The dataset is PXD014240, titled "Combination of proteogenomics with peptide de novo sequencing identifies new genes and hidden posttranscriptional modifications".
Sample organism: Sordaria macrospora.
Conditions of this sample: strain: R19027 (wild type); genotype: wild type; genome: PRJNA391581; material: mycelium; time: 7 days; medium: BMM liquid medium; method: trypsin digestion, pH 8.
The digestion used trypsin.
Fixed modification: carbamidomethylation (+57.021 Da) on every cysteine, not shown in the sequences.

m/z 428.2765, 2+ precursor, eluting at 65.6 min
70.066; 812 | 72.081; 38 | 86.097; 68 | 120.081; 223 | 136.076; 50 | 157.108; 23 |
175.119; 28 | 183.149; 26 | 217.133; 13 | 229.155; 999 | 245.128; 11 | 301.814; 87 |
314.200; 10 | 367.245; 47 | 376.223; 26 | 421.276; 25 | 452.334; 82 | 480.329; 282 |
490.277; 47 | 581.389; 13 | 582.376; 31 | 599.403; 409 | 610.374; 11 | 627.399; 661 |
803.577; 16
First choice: RPILFPL, fair, 80%
Explained peaks: {"70.066": "immonium P", "86.097": "immonium L/I", "120.081": "immonium F", "217.133": "int FP-CO", "229.155": "y2", "245.128": "int FP", "314.200": "b5^2", "367.245": "b3", "376.223": "y3", "452.334": "a4", "480.329": "b4", "599.403": "a5", "610.374": "b5-NH3", "627.399": "b5"}